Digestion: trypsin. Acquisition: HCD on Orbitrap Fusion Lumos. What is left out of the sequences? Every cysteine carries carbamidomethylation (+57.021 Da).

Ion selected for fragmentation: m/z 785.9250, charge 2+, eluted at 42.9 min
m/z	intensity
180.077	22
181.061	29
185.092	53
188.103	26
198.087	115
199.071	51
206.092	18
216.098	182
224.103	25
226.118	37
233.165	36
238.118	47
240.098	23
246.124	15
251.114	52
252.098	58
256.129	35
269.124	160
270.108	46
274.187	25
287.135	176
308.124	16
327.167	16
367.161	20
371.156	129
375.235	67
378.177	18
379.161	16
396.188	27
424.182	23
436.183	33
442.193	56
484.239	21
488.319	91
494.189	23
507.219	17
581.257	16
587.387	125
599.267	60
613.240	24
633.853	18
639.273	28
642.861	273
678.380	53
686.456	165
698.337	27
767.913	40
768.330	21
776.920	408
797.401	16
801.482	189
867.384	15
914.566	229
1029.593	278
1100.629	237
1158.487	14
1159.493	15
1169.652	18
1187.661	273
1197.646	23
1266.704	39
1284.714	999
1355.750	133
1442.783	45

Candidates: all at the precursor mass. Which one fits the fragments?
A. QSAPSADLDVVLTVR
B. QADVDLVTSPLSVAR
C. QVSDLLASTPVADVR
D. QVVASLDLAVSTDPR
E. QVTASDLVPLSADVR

It is A, QSAPSADLDVVLTVR.

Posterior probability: 0.99
Fragment annotation: 1284.71 y12, 776.92 parent-H2O++, 1029.59 y9, 1187.66 y11, 642.86 y12++, 1100.63 y10, 914.57 y8, 801.48 y7, 216.10 b2, 287.14 b3, 686.46 y6, 269.12 b3-H2O, 1355.75 y13, 371.16 internal-PSAD, 587.39 y5, 198.09 b2-H2O, 488.32 y4, 375.24 y3, 599.27 internal-PSADLD, 678.38 y13++, 185.09 internal-PS, 199.07 b2-NH3, 238.12 internal-SAP-H2O, 270.11 b3-NH3, 1442.78 y14, 1266.70 y12-H2O, 256.13 internal-SAP, 639.27 b7-H2O, 188.10 a2, 274.19 y2, 484.24 internal-PSADL, 367.16 b4-NH3, 1169.65 y11-H2O, 633.85 y12-H2O++, 327.17 internal-APSA, 867.38 b9-H2O